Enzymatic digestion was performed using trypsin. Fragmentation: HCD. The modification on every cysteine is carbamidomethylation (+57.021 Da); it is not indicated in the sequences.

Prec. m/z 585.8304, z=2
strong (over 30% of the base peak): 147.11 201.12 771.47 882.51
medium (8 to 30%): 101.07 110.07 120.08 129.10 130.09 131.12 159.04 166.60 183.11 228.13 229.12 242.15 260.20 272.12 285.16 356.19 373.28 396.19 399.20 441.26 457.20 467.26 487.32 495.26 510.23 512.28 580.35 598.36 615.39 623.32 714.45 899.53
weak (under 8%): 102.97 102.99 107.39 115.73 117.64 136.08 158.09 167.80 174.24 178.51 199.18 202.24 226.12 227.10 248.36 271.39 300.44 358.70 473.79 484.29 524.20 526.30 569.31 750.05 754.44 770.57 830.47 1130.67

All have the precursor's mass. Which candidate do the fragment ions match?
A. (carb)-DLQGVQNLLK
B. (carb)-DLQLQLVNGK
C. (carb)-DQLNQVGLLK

The answer is A, (carb)-DLQGVQNLLK. The number of matched b and y ions is 11 for A, 5 for B and 5 for C.

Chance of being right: 99%
Interpreted peaks:
imm(Q)	101.07
y(1)-H2O+	129.10
y(1)-NH3+	130.09
y(1)+	147.11
b(1)+	159.04
VQ internal	228.13
LQ internal	242.15
y(2)+	260.20
b(2)+	272.12
QGV internal	285.16
QNL internal	356.19
y(3)+	373.28
GVQN internal	399.20
b(4)+	457.20
y(4)+	487.32
y(5)-NH3+	598.36
y(5)+	615.39
y(6)+	714.45
y(7)+	771.47
y(8)-NH3+	882.51
y(8)+	899.53